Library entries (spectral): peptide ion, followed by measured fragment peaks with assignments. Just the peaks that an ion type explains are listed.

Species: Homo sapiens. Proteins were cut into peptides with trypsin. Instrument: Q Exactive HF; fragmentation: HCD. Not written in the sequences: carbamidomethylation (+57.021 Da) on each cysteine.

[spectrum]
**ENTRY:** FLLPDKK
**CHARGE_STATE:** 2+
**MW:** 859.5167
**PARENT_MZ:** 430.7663
#Mass|int|label
70.066|28|imm(P)
84.081|19|imm(K-NH3)
86.097|94|imm(L/I)
120.081|100|imm(F)
129.102|27|y1-H2O
130.086|6|y1-NH3
147.113|12|y1
233.165|65|a2
261.160|48|b2
275.207|26|y2
341.182|12|internal PDK
487.287|40|y4
600.370|31|y5
713.455|8|y6
Match confidence: high, 99%